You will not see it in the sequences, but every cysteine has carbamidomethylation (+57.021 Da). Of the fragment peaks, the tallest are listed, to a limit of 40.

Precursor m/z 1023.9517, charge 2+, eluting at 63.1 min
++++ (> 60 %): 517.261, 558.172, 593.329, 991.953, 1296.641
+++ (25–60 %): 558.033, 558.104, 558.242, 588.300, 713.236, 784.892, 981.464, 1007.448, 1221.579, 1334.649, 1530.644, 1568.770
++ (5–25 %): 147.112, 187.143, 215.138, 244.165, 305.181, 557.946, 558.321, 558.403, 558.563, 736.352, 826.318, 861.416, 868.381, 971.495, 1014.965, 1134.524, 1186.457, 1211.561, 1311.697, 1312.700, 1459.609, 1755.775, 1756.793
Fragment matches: y1 +K = 147.112, y3 +SA = 305.181, y5 +PD = 517.261, y6 +A = 588.300, y8 +CI = 861.416, y11 +SSV = 1134.524, y12 +S = 1221.579, y13 +L = 1334.649, y14²⁺ +H = 736.352, y15 +P = 1568.770, y15²⁺ = 784.892, b5 = 713.236, b6 +L = 826.318, b12 = 1459.609, b13 +A = 1530.644, b4-H2O = 558.172, prec-CH4SO²⁺ = 991.953, prec-H2O²⁺ = 1014.965
Top candidate: (+42.01)-M(+15.99)ECPHLSSSVCIAPDSAK
Reliability: 0.99
Modified residues: acetylation on the N-terminus and oxidation on M1
Elemental formula: C83H135N23O31S3
Calculated monoisotopic mass: 2045.8856 Da
Mass error: +1.6 ppm
Matched intensity: 52%
Bond coverage: 10 of 17
From protein: Ubiquitin carboxyl-terminal hydrolase 3 (USP3, Q9Y6I4)
Protein positions: 1-18
Species: Homo sapiens
Stretches of unproven order: M1-C3, S8-V10, C11-I12, P14-D15, S16-A17

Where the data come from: Species sampled: Homo sapiens. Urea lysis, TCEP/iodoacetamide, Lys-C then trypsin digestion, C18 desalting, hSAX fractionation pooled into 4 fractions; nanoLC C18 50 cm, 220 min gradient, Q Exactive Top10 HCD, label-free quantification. Experimental condition: strain: NB4; material: cells; medium: RPMI-1640; method: label-free nanoLC-MS/MS, Q Exactive, Top10 HCD. The peptides result from digestion with trypsin. The fragmentation method was HCD.